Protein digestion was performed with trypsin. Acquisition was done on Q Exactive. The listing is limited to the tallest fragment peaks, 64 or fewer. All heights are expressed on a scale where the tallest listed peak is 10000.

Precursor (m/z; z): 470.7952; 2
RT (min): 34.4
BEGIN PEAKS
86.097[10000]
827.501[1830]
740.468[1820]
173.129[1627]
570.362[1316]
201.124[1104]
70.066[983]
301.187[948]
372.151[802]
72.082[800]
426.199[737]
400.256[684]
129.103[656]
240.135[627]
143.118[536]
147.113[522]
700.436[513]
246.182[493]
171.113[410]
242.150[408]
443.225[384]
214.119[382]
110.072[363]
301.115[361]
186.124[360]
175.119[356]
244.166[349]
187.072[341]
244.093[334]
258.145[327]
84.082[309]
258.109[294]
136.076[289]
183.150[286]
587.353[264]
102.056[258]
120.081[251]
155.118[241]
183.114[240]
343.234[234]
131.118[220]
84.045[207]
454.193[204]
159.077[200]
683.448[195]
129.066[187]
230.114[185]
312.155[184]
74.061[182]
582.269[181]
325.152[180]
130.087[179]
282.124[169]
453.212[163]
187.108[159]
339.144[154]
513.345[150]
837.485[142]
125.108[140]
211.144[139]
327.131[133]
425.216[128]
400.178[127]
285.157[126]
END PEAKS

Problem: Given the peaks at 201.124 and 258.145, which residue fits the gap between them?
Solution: Observed difference: 57.021. Matching residue: glycine (G). Residue mass: 57.021.

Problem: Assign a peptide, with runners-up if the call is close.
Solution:
  LSGIGIVGPK (99%)

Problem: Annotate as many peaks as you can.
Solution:
immonium P: 70.066
immonium V: 72.082
immonium K-NH3: 84.082
immonium L/I: 86.097
y1-H2O: 129.103
y1-NH3: 130.087
int(GI-CO): 143.118
y1: 147.113
int(GI): 171.113
a2: 173.129
b2-H2O: 183.114
b2: 201.124
b3-H2O: 240.135
y2: 244.166
b3: 258.145
y3: 301.187
y4: 400.256
y5: 513.345
y6: 570.362
y7: 683.448
y8: 740.468
y9: 827.501

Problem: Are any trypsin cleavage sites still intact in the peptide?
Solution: None were missed.

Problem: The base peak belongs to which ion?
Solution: Identity of m/z 86.097: immonium L/I - the immonium ion of leucine or isoleucine.

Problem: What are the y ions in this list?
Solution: y1, y2, y3, y4, y5, y6, y7, y8 and y9.